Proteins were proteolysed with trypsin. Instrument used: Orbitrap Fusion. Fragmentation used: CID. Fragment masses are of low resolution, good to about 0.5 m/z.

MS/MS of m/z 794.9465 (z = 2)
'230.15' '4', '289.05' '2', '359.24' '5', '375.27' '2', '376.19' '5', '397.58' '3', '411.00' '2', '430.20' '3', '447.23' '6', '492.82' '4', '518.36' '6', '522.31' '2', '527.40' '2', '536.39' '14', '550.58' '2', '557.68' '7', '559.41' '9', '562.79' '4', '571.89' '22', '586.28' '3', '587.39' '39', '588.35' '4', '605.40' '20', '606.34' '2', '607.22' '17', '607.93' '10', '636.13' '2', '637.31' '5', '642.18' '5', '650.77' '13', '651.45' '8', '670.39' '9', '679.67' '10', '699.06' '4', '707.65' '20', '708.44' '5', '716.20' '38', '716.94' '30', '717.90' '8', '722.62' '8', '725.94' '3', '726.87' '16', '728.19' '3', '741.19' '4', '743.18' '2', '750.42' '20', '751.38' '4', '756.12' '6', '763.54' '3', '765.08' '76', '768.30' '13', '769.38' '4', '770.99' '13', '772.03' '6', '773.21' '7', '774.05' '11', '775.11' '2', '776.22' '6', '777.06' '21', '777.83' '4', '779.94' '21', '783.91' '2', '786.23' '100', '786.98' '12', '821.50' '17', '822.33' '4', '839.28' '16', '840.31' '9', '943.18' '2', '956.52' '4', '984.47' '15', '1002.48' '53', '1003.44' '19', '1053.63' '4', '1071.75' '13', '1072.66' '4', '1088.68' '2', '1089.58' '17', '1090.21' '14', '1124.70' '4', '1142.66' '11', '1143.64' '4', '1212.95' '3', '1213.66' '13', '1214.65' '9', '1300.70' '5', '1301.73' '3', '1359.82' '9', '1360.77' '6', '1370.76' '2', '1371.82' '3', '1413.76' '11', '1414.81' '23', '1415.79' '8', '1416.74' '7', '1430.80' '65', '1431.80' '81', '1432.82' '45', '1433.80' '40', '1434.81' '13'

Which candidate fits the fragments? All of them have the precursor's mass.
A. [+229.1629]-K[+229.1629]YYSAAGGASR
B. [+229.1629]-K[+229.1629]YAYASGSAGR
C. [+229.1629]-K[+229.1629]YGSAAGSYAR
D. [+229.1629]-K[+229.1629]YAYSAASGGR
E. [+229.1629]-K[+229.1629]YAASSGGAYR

D. Matched b and y ions per candidate: 12 for A, 14 for B, 7 for C, 23 for D and 9 for E.

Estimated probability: 0.99
Marked peaks:
786.23,prec-H2O++
1002.48,y10
587.39,b1
1414.81,b10
571.89,b6++
750.42,b2
605.40,y7
1003.44,y10 13C
821.50,b3
839.28,y9
984.47,b4
536.39,b5++
768.30,y8
1213.66,b7
1071.75,b5
1142.66,b6
559.41,a1
1214.65,b7 13C
840.31,y9 13C
1415.79,b10 13C
447.23,y5
518.36,y6
376.19,y4
1300.70,b8
359.24,y4-NH3
1072.66,b5 13C
956.52,a4
1124.70,b6-H2O
1143.64,b6 13C
769.38,y8 13C
1053.63,b5-H2O
430.20,y5-NH3
1301.73,b8 13C
606.34,y7 13C
289.05,y3